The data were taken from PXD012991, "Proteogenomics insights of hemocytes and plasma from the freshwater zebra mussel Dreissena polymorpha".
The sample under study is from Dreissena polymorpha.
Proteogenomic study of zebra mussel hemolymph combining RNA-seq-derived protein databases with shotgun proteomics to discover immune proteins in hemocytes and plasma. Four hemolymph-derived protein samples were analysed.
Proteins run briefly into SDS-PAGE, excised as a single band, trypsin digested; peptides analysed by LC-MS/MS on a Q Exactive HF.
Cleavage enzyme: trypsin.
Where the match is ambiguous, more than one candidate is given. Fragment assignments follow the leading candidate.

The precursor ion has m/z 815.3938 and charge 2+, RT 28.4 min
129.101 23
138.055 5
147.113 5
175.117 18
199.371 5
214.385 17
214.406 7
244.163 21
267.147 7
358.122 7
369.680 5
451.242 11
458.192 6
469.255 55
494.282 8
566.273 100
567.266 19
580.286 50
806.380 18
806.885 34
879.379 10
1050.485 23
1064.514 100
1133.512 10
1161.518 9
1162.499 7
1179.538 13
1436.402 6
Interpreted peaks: {"175.117": "y1", "267.147": "a2", "451.242": "b3", "566.273": "b4", "580.286": "y5", "806.380": "prec-H2O++", "806.885": "prec-NH3++", "879.379": "y8", "1050.485": "b9", "1064.514": "y10", "1161.518": "y11-H2O", "1162.499": "y11-NH3", "1179.538": "y11"}
Peptide matches:
  FFRN[Deamidated]GKPSDYNAGR (confidence 85%)
Modified residues: deamidation on N4
Molecular formula: C72H104N22O22
Theoretical neutral mass: 1628.7696 Da
Mass error: +2.1 ppm
Share of listed intensity explained: 67%
Protein's organism: Dreissena polymorpha
Measured neutral mass: 1628.773 Da